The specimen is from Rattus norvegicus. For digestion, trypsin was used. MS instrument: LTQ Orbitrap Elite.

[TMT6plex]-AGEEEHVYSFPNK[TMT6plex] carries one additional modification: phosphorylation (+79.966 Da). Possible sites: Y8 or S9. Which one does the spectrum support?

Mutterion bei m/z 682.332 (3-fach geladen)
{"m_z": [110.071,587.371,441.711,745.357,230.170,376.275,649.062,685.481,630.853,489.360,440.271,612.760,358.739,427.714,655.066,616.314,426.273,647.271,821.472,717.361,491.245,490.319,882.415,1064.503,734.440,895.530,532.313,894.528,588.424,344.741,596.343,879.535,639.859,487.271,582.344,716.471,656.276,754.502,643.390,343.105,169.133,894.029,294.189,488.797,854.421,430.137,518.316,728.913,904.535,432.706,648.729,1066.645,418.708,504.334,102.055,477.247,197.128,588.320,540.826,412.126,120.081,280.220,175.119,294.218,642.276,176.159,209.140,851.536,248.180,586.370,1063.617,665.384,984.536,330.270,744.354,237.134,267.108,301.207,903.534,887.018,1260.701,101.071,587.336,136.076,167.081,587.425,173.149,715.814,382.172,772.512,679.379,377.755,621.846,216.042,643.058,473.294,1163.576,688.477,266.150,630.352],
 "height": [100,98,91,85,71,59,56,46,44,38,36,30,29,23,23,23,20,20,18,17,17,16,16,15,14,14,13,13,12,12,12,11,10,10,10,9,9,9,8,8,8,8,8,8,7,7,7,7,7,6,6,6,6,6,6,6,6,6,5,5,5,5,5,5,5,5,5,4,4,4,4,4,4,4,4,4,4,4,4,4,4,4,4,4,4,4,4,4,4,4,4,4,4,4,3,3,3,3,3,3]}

Compatible with b8^2 at 612.760 and y5 at 821.472: Y8. Not compatible: S9. The peptide is [TMT6plex]-AGEEEHVY[Phospho]SFPNK[TMT6plex]; the site is Y8.

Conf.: confident, 99%
Fragment assignments: 110.071 is H immonium, 587.371 is y3, 441.711 is b6^2, 745.357 is b5, 230.170 is tag ion, 376.275 is y1, 612.760 is b8^2, 616.314 is b4, 647.271 is b9-H2O^2, 821.472 is y5, 717.361 is a5, 491.245 is b7^2, 490.319 is y2, 882.415 is b6, 1064.503 is y6, 734.440 is y4, 487.271 is b3, 656.276 is b9^2, 343.105 is internal-VY[Phospho], 294.189 is y3^2, 854.421 is a6, 430.137 is internal-VY[Phospho]S, 432.706 is b6-H2O^2, 102.055 is E immonium, 588.320 is a4, 412.126 is internal-VY[Phospho]S-H2O, 120.081 is F immonium, 209.140 is internal-HV-CO, 237.134 is internal-HV, 267.108 is internal-EH, 301.207 is b1, 136.076 is Y immonium, 216.042 is Y(ph) immonium, 473.294 is y2-NH3, 1163.576 is y7